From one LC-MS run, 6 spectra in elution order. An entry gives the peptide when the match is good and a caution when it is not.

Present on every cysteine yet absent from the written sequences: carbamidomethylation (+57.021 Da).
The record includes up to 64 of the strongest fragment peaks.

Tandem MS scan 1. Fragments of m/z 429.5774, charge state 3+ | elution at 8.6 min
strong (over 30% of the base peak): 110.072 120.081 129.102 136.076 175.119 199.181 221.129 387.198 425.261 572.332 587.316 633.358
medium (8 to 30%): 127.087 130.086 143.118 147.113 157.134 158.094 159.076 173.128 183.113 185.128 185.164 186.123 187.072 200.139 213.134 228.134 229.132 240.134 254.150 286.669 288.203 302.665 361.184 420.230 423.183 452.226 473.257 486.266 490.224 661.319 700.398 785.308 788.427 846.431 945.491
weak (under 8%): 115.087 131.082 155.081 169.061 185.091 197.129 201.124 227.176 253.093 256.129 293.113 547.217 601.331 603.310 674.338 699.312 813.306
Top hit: INIVGKEEVER picked at isotope +1 (confidence 65%)
Labelled peaks: 175.119 y_1; 661.319 y_5; 846.431 y_7; 945.491 y_8; 473.257 y_8(2+); 228.134 b_2; 158.094 y_1-NH3; 200.139 a_2

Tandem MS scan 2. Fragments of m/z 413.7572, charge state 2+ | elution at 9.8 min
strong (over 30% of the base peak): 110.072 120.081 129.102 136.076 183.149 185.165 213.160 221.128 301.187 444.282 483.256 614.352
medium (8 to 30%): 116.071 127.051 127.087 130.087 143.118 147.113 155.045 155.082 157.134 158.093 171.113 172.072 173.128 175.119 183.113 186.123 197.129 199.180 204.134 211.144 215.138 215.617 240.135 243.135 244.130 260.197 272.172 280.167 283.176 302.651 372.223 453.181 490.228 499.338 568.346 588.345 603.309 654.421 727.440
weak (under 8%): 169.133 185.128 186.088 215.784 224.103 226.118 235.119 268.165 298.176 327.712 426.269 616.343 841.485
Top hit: VLIT[Formyl]APGK (confidence 90%)
Modifications: formylation on T4
Molecular formula: C38H67N9O11
Cleavages seen: 6 of 7
Labelled peaks: 147.113 y_1; 204.134 y_2; 301.187 y_3; 372.223 y_4; 614.352 y_6; 727.440 y_7; 213.160 b_2; 129.102 y_1-H2O; 130.087 y_1-NH3; 186.123 y_2-H2O; 283.176 y_3-H2O; 483.256 y_5-H2O; 185.165 a_2; 226.118 int APG

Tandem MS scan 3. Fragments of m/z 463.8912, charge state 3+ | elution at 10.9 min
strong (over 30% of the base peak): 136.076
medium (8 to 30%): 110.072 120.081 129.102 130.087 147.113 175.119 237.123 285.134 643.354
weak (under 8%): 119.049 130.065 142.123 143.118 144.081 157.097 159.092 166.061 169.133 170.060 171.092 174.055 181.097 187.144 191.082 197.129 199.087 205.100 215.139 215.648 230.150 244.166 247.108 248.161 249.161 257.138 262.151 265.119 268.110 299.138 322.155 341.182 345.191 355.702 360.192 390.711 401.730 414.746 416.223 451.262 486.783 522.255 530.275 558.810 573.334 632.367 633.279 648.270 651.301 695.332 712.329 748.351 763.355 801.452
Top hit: LTYYTPEYE[Dehydrated]TK (confidence 75%); LTYYTPEYET[Dehydrated]K (confidence 10%)
These differ only in where the modification sits.
Labelled peaks (first sequence): 147.113 y_1; 248.161 y_2; 522.255 y_4; 651.301 y_5; 748.351 y_6; 215.139 b_2; 129.102 y_1-H2O; 130.087 y_1-NH3; 230.150 y_2-H2O; 341.182 y_3-H2O; 171.092 y_3-H2O(2+); 197.129 b_2-H2O; 360.192 b_3-H2O; 187.144 a_2; 695.332 precursor(2+); 136.076 Imm-Y

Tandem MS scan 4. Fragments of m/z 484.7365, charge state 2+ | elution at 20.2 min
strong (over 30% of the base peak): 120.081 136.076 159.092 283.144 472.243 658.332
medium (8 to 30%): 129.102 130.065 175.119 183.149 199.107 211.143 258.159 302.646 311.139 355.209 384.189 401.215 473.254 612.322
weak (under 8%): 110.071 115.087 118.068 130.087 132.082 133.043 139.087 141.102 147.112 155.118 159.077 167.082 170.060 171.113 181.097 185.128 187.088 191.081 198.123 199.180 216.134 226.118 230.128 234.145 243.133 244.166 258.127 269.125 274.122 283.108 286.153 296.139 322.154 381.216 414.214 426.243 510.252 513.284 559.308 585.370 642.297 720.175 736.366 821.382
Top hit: FYWAPT[Formyl]R (confidence 90%)
Modifications: formylation on T6
Molecular formula: C48H61N11O11
Cleavages seen: 5 of 6
Labelled peaks: 175.119 y_1; 401.215 y_3; 472.243 y_4; 658.332 y_5; 821.382 y_6; 311.139 b_2; 286.153 y_2-H2O; 384.189 y_3-NH3; 283.144 a_2; 120.081 Imm-F; 136.076 Imm-Y; 159.092 Imm-W

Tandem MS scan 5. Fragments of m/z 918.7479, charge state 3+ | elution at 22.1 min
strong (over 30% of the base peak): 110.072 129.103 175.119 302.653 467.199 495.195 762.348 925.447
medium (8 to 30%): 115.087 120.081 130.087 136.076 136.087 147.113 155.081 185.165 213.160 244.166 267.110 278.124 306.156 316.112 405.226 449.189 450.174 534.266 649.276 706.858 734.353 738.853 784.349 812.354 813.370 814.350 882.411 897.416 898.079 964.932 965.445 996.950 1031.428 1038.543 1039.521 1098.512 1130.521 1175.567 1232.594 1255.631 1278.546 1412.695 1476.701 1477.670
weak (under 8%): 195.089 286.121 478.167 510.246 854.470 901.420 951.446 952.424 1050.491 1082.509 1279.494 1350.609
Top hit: ANS[Formyl]GHPGLPMGCAPM[Oxidation]GHILYDEVMR (confidence 60%); [Formyl]-ANSGHPGLPMGCAPM[Oxidation]GHILYDEVMR (confidence 30%)
These differ only in where the modification sits.
Labelled peaks (first sequence): 175.119 y_1; 306.156 y_2; 405.226 y_3; 534.266 y_4; 812.354 y_6; 925.447 y_7; 1038.543 y_8; 1175.567 y_9; 1232.594 y_10; 1476.701 y_12; 738.853 y_12(2+); 996.950 y_17(2+); 1130.521 y_20(2+); 495.195 b_5; 649.276 b_7; 762.348 b_8; 1278.546 b_13; 1412.695 y_12-CH4SO; 706.858 y_12-CH4SO(2+); 478.167 b_5-NH3; 467.199 a_5; 734.353 a_8; 897.416 precursor-CH4SO(3+); 155.081 int PG; 195.089 int GH; 286.121 int PMG; 110.072 Imm-H; 136.076 Imm-Y

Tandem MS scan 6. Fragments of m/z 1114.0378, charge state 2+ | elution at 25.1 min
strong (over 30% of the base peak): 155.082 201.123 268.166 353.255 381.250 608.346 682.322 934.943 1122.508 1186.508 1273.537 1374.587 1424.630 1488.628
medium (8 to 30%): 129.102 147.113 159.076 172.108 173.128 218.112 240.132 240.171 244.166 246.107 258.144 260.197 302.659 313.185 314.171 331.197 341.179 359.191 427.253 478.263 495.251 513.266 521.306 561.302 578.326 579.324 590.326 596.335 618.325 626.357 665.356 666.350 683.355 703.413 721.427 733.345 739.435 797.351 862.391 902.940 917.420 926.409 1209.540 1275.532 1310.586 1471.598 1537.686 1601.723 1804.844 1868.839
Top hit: LSGTPGLINTSPYEDGW[Dioxidation]M[Oxidation]IK (confidence 85%)
Modifications: dioxidation on W17 and oxidation on M18
Molecular formula: C98H151N23O34S
Cleavages seen: 13 of 19
Labelled peaks: 147.113 y_1; 260.197 y_2; 682.322 y_5; 797.351 y_6; 1186.508 y_9; 1273.537 y_10; 1374.587 y_11; 1488.628 y_12; 1601.723 y_13; 934.943 y_16(2+); 201.123 b_2; 258.144 b_3; 359.191 b_4; 513.266 b_6; 626.357 b_7; 739.435 b_8; 129.102 y_1-H2O; 561.302 y_4-CH4SO; 618.325 y_5-CH4SO; 862.391 y_7-CH4SO; 1122.508 y_9-CH4SO; 1209.540 y_10-CH4SO; 1310.586 y_11-CH4SO; 1424.630 y_12-CH4SO; 1471.598 y_12-NH3; 902.940 y_16-CH4SO(2+); 240.132 b_3-H2O; 341.179 b_4-H2O; 495.251 b_6-H2O; 608.346 b_7-H2O; 721.427 b_8-H2O; 173.128 a_2; 331.197 a_4; 155.082 int PG; 159.076 int GT; 246.107 int SGT; 268.166 int PGL; 381.250 int PGLI

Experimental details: Source species: Brachypodium distachyon. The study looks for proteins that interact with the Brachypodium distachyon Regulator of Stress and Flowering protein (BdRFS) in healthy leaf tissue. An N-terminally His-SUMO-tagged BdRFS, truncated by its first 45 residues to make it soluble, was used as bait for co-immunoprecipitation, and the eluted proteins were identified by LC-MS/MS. The sample: material: leaf; health: healthy; extract: co-immunoprecipitation eluate, in-gel trypsin digest. Peptides were generated by digestion with trypsin. The spectra come from Q Exactive HF, and fragmentation was by HCD.